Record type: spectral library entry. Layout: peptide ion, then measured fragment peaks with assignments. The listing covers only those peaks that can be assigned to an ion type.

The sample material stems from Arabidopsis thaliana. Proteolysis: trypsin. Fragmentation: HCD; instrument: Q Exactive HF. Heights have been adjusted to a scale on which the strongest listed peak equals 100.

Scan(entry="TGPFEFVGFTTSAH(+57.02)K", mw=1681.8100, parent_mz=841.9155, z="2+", ions=[
    (147.113, 14, "y1"),
    (159.077, 9, "b2"),
    (228.135, 8, "a3"),
    (256.129, 14, "b3"),
    (323.183, 8, "y2-18"),
    (341.193, 28, "y2"),
    (374.171, 28, "int. PFE"),
    (403.199, 13, "b4"),
    (412.231, 10, "y3"),
    (431.190, 8, "int. GPFE"),
    (499.263, 9, "y4"),
    (514.229, 13, "b5-18"),
    (521.240, 14, "int. PFEF"),
    (532.238, 10, "b5"),
    (600.313, 13, "y5"),
    (661.295, 13, "b6-18"),
    (679.304, 10, "b6"),
    (701.360, 24, "y6"),
    (760.375, 13, "b7-18"),
    (848.427, 21, "y7"),
    (887.444, 12, "y8-18"),
    (905.447, 100, "y8"),
    (1004.516, 47, "y9"),
    (1133.586, 8, "y10-18"),
    (1151.588, 48, "y10"),
    (1280.626, 20, "y11"),
    (1427.694, 8, "y12")
])
Assignment confidence: probable, 90%